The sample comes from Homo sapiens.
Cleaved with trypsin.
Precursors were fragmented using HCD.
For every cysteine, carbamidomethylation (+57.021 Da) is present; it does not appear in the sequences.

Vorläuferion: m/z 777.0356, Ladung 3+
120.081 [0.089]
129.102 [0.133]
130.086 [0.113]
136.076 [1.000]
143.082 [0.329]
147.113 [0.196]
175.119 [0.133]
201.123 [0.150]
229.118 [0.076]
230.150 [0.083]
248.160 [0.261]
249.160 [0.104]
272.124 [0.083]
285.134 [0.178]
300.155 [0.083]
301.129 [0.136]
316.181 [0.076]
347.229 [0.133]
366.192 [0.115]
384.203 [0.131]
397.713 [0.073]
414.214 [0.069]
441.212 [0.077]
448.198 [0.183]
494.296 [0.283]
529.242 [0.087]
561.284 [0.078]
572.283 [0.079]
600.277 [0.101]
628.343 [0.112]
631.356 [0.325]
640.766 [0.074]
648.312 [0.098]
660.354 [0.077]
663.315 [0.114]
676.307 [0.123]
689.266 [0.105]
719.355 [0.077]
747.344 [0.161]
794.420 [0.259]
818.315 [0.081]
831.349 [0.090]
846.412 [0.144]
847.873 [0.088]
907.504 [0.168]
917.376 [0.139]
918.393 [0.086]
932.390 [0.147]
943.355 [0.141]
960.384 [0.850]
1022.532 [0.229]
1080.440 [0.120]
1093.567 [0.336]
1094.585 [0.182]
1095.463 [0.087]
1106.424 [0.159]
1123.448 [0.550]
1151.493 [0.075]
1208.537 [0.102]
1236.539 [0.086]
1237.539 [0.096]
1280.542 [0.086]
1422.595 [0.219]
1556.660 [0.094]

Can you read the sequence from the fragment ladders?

For precursor m/z 777.0356 and charge 3+: neutral mass 2328.085 Da.

y series, reading in from the C-terminus, initial value water plus a proton (19.018):
y1 147.113: +128.095 = K
y2 248.160: +101.047 = T
y3 347.229: +99.069 = V
y4 494.296: +147.067 = F
y5 631.356: +137.060 = H
y6 794.420: +163.064 = Y
y7 907.504: +113.084 = L/I
y8 1022.532: +115.028 = D
y9 1093.567: +71.035 = A
MH+ minus the last y ion: 1235.53 = a gap that this step does not resolve

The b ions, taken from the N-terminus, build up from a proton (1.007):
b 143.082: +142.075 = possibly A + A
b 272.124: +129.042 = E
b 831.349: +559.225 = a gap that this step does not resolve
b 960.384: +129.035 = E
b 1123.448: +163.064 = Y
b 1236.539: +113.091 = L/I
b 1422.595: +186.056 = a gap (could be A + D, or E + G, in either order)

Reading, N- to C-terminus: {142.075}E{559.225}EYLADLYHFVTK (unresolved stretches are given as masses). Any L could be I.

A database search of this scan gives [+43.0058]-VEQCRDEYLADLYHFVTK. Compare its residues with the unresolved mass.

142.075 = [+43.0058]-V (calculated 142.074)
559.225 = QC[+57.0215]RD (calculated 559.217)
The peptide's calculated mass is 2328.084 Da.

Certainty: confident
Ions assigned: 120.081 (immonium F), 129.102 (y1-H2O+), 130.086 (y1-NH3+), 136.076 (immonium Y), 143.082 (b1+), 147.113 (y1+), 201.123 (int VT), 229.118 (int DL), 230.150 (y2-H2O+), 248.160 (y2+), 272.124 (b2+), 285.134 (int HF), 300.155 (int LAD), 301.129 (int YH), 316.181 (y5++), 347.229 (y3+), 384.203 (int HFV), 397.713 (y6++), 414.214 (int LYH), 448.198 (int YHF), 494.296 (y4+), 529.242 (int DLYH), 561.284 (int LYHF), 631.356 (y5+), 794.420 (y6+), 831.349 (b6+), 907.504 (y7+), 932.390 (a7+), 943.355 (b7-NH3+), 960.384 (b7+), 1022.532 (y8+), 1093.567 (y9+), 1106.424 (b8-NH3+), 1123.448 (b8+), 1208.537 (a9+), 1236.539 (b9+), 1237.539 (b9+ isotope), 1422.595 (b11+)